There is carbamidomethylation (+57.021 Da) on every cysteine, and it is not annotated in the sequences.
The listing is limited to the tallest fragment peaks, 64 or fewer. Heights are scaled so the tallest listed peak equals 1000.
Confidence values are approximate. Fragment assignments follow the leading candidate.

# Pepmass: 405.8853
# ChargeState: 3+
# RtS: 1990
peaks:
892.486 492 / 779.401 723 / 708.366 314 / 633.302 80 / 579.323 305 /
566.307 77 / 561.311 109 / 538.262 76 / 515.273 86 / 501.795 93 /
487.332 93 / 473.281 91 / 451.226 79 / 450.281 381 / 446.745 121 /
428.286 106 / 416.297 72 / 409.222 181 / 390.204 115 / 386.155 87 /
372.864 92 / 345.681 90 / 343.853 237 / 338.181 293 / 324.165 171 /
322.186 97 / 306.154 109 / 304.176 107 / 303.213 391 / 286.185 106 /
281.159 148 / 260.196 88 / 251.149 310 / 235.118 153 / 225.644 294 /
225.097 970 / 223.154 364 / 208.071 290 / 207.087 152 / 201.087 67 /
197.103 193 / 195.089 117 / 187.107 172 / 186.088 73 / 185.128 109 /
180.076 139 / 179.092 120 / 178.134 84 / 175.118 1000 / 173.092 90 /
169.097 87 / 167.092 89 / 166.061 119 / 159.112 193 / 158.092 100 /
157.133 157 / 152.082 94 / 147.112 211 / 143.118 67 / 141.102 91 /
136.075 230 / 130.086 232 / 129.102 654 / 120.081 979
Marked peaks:
y1: 175.118
y2: 303.213
y3: 450.281
y3^2+: 225.644
y4: 579.323
y5: 708.366
y6: 779.401
y6^2+: 390.204
y7: 892.486
y7^2+: 446.745
y8^2+: 515.273
y8^3+: 343.853
y9^3+: 372.864
b2: 187.107
b3: 324.165
y1-NH3: 158.092
y2-NH3: 286.185
y4-H2O: 561.311
y4-H2O^2+: 281.159
y5-H2O^2+: 345.681
b2-H2O: 169.097
b3-H2O: 306.154
a2: 159.112
LA-CO internal: 157.133
AE-CO internal: 173.092
LA internal: 185.128
SH-CO internal: 197.103
AE internal: 201.087
SH-H2O internal: 207.087
HL-CO internal: 223.154
SH internal: 225.097
HL internal: 251.149
HLA internal: 322.186
SHL internal: 338.181
HLAE internal: 451.226
imm F: 120.081
Peptide candidates:
  VSHLAEEFKR [almost certain, 99%]
Mods: none
Elemental formula: C54H86N16O16
Precursor error: -5.5 ppm
Matched intensity: 71%
Bonds covered: 9 of 9
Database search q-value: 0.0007
Order not fixed by the main ion series: none

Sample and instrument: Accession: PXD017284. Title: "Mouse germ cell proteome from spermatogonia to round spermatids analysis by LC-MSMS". Species of origin: Mus musculus. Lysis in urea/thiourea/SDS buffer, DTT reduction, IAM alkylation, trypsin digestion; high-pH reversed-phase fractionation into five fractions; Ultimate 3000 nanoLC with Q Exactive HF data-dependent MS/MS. Digestion was done with trypsin. Setup: Q Exactive HF, HCD.